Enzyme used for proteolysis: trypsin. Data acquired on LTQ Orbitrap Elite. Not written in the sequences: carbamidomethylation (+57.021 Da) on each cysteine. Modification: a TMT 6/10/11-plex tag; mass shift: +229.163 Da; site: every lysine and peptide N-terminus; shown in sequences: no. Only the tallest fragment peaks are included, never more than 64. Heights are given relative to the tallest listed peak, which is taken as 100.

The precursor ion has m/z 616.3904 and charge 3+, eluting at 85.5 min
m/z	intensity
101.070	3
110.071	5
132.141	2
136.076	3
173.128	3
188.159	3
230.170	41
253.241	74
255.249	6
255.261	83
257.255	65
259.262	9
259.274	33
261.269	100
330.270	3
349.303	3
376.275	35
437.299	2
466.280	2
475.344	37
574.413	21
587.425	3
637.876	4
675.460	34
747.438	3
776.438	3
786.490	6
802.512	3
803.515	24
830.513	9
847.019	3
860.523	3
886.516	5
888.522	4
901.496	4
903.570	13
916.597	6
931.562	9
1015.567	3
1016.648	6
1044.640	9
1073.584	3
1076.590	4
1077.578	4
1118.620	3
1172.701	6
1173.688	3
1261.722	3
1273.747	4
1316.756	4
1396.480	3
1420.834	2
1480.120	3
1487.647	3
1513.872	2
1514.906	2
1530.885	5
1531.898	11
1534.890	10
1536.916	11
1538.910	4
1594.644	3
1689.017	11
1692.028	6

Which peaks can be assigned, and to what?
376.275 is y1 +K; 475.344 is y2 +V; 574.413 is y3 +V; 675.460 is y4 +T; 803.515 is y5 +Q; 916.597 is y6 +L; 587.425 is b1 +K; 830.513 is b3 +EN; 931.562 is b4 +T; 466.280 is b4 2+; 1044.640 is b5 +L; 1172.701 is b6 +Q; 1273.747 is b7 +T; 786.490 is y5-NH3; 802.512 is a3; 903.570 is a4; 1016.648 is a5; 101.070 is imm. Q; 230.170 is tag ion

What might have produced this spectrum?
KENTLQTVVK, 99%

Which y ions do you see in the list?
y1, y2, y3, y4, y5 and y6.